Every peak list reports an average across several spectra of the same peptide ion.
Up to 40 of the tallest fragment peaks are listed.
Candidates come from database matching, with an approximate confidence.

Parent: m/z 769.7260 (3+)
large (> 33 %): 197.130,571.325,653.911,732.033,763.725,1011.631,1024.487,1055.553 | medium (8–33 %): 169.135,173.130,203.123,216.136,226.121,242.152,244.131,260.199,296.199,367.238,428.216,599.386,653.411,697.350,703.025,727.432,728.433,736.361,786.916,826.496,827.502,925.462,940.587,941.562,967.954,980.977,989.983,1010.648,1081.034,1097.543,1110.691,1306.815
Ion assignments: 260.199 is y2 +LK | 599.386 is y5 +PEL | 827.502 is y7 +DL | 941.562 is y8 +N | 925.462 is y15^2 | 989.983 is y16^2 +E | 703.025 is y17^3 +K | 1097.543 is y18^2 +S | 732.033 is y18^3 | 736.361 is b6 | 967.954 is b16^2 | 1024.487 is b17^2 +L | 1081.034 is b18^2 +L | 980.977 is y16-18^2 | 428.216 is b7-18^2 | 173.130 is a2 | 763.725 is parent-18^3
Rank 1: LSKEYDHIKDVNDLPELLK with a potassium ion in place of a proton (+37.956 Da); the site is not settled, almost certain, 99%
Source protein: Inorganic pyrophosphatase (ppa, P0A7A9)
Location: 114-132
Organism: Escherichia coli

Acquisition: Origin (species): Escherichia coli. Fragmented using HCD.